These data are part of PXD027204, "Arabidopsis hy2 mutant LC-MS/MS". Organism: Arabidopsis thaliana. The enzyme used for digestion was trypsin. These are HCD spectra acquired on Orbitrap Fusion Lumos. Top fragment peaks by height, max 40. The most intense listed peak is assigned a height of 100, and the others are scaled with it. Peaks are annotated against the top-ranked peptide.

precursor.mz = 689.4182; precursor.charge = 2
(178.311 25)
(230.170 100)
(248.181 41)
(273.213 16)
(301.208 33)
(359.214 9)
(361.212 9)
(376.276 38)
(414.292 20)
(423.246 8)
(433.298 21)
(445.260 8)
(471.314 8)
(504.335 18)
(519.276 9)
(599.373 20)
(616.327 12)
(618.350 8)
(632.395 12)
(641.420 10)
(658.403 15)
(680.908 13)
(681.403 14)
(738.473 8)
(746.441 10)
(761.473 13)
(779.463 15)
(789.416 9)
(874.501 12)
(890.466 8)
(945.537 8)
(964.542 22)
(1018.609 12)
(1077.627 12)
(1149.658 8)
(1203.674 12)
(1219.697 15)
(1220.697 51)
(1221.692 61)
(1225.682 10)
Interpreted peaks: {"230.170": "tag ion", "273.213": "a1", "301.208": "b1", "376.276": "y1", "414.292": "b2", "433.298": "y2", "471.314": "b3", "504.335": "y3", "599.373": "b4", "632.395": "y4", "680.908": "precursor-17^2", "746.441": "b5", "779.463": "y5", "874.501": "b6", "945.537": "b7", "964.542": "y7", "1077.627": "y8"}
Sequence: [TMT6plex]-AIGQFQAGK[TMT6plex] - 99%
Modifications: a TMT 6/10/11-plex tag on the N-terminus and a TMT 6/10/11-plex tag on K9 | Elemental formula: C57[13C]8H106N14[15N]2O16 | Precursor error: +2.7 ppm | Explained intensity: 50% | Residues the ladder does not order: none